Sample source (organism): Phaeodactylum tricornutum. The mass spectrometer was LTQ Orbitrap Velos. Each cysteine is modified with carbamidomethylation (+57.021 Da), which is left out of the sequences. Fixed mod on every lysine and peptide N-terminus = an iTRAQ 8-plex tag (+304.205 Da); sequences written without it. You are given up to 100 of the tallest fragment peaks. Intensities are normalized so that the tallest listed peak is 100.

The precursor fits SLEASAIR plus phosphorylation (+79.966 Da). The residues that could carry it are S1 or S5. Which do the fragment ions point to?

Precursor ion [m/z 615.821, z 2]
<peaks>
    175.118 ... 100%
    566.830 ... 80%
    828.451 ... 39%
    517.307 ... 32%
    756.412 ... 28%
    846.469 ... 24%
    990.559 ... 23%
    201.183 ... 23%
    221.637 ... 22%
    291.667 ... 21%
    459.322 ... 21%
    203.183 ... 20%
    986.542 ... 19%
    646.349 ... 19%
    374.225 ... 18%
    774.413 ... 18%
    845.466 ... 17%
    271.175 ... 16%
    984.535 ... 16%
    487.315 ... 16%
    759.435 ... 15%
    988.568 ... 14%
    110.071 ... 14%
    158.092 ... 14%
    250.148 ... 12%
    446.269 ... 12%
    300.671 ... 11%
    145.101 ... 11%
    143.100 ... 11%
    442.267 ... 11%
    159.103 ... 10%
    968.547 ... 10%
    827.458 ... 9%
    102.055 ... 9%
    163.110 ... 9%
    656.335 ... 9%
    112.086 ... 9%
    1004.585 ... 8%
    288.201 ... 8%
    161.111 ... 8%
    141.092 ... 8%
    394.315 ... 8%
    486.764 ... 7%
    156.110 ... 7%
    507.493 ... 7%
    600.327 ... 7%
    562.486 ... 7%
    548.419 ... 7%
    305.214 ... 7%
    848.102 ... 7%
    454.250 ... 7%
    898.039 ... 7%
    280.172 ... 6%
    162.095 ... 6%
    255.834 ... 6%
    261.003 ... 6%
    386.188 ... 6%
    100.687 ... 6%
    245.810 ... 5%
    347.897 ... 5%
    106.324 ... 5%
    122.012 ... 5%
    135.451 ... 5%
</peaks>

The position is S1, as in S(+79.97)LEASAIR. Placement on S1 fits y5+ at 517.307, y6+ at 646.349 and y7+ at 759.435; placement on S5 does not.

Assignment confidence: almost certain, 99%
Peaks accounted for:
175.118: y1+
288.201: y2+
446.269: y4+
517.307: y5+
646.349: y6+
759.435: y7+
158.092: y1-NH3+
271.175: y2-NH3+
487.315: b2-H3PO4+
845.466: b6-H3PO4+
566.830: precursor-H3PO4++
102.055: imm E
112.086: imm R-NH3
305.214: whole tag